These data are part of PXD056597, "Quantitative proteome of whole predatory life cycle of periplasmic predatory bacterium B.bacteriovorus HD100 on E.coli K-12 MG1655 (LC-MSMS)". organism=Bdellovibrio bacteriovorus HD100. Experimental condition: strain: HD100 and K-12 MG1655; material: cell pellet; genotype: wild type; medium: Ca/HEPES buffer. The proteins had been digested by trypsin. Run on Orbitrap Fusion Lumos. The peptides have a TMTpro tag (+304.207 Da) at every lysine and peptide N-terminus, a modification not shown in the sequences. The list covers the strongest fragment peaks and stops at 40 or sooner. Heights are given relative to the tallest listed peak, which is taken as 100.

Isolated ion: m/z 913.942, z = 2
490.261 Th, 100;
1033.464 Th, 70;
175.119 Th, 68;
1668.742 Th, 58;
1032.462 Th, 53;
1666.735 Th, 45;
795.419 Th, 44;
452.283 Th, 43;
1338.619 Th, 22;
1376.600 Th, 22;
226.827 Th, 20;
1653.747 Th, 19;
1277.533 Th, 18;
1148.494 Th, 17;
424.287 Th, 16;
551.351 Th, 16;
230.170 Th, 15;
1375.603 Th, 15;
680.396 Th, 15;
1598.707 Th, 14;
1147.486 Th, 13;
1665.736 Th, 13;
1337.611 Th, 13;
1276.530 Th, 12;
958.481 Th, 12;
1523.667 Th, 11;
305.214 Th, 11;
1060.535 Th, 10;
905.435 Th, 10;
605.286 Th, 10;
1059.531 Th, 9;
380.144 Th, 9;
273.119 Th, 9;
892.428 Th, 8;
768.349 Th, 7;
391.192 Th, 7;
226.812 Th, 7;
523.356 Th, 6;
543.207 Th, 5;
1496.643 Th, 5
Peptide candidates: {"FVEDYTYDVTDR": 0.99}
Mods: only the fixed ones
Molecular formula: C76[13C]7H120N16[15N]2O28
Theoretical neutral mass: 1825.8695 Da
Explained intensity: 65%
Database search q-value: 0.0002
Organism: Bdellovibrio bacteriovorus
Observed mass: 1825.869 Da
Stretches of unproven order: T10-D11
Peaks accounted for:
ion	m/z
y1	175.119
y3	391.192
y4	490.261
y5	605.286
y6	768.349
y8	1032.462
y9	1147.486
y10	1276.530
y11	1375.603
b1	452.283
b2	551.351
b3	680.396
b4	795.419
b5	958.481
b6	1059.531
b8	1337.611
y2-NH3	273.119
a1	424.287
a2	523.356
precursor-NH3++	905.435
int DYT	380.144
int DYTY	543.207
tag ion	305.214
b6 13C	1060.535
y9 13C	1148.494
y10 13C	1277.533
y11 13C	1376.600